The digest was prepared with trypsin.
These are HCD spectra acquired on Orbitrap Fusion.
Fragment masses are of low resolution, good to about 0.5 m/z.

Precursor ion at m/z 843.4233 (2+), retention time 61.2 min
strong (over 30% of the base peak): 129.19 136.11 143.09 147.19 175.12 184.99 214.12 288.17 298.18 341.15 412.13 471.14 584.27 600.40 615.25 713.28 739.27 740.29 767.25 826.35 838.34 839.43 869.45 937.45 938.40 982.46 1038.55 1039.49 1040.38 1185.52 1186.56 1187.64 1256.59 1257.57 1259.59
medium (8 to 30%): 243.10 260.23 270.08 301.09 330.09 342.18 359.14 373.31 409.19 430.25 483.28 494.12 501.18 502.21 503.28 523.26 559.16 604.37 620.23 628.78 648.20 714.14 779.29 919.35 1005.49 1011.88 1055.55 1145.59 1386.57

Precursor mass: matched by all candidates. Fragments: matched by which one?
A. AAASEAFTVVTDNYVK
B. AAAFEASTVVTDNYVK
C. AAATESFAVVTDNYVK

AAASEAFTVVTDNYVK, option A. Totals of matched b and y ions: 16 for A, 10 for B and 8 for C.

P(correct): 0.99
Matched peaks:
immonium Y 136.11
b2 143.09
y1 147.19
b3 214.12
b4 301.09
y3 409.19
b5-H2O 412.13
b5 430.25
b6-H2O 483.28
b6 501.18
y4 523.26
a7 or y5-H2O 620.23
y11++ 628.78
b7 648.20
y6 739.27
y7 838.34
y8-H2O or a10 919.35
y8 937.45
y9 1038.55
y9 isotope 1039.49
b12-H2O 1145.59
y10 1185.52
y11 1256.59
y11 isotope 1257.57
b13-H2O 1259.59